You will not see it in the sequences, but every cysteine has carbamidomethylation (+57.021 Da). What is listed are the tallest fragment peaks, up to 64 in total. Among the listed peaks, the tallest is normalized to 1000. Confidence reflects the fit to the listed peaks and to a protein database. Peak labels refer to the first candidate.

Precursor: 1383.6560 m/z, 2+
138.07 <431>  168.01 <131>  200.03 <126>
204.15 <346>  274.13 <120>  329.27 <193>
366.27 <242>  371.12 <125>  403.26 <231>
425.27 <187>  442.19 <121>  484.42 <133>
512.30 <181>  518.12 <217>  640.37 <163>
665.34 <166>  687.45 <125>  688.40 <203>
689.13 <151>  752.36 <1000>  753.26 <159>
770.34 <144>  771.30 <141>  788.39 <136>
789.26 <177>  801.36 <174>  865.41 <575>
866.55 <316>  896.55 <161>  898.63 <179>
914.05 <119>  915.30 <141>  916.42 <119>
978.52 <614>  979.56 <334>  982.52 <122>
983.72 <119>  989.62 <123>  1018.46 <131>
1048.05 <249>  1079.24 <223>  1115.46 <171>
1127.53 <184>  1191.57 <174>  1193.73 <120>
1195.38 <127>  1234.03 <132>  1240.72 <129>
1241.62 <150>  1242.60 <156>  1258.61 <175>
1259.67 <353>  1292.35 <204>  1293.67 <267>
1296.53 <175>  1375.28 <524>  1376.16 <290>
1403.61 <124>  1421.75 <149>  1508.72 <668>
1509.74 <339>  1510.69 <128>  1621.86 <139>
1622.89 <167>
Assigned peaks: {"b2": 200.03, "b3": 329.27, "y3": 403.26, "b4-NH3": 425.27, "b4": 442.19, "b5-NH3": 512.30, "y4": 518.12, "b6-NH3": 640.37, "y5": 665.34, "y6": 752.36, "y6+i": 753.26, "b7-H2O": 770.34, "b7": 788.39, "y7": 865.41, "y7+i": 866.55, "b8": 916.42, "y8": 978.52, "y8+i": 979.56, "b10-H2O": 1127.53, "y10": 1191.57, "b11-H2O": 1240.72, "b11-NH3": 1241.62, "b11": 1258.61, "y12": 1421.75, "y13": 1508.72, "y13+i": 1509.74, "y14": 1621.86, "y14+i": 1622.89}
Peptide: QAELSQMQTQISETNVILSM[+15.9949]DNNR [high, 99%]
PTMs: oxidation on M20 | Elemental formula: C111H188N34O44S2 | Calculated monoisotopic mass: 2765.2960 Da | Error: +0.5 ppm | Intensity explained: 51% | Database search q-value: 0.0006 | Specificity: one end was not made by the enzyme

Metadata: In terms of species, the sample is from Homo sapiens. Conditions of this sample: material: neuron-derived exosomes from blood plasma; clinical group: Parkinson disease; extract: L1CAM immunocapture, S-trap tryptic digest. Protein digestion was performed with trypsin. The fragmentation method was HCD, and the measurements were made on Orbitrap Fusion. Fragment tolerance: 0.5 m/z.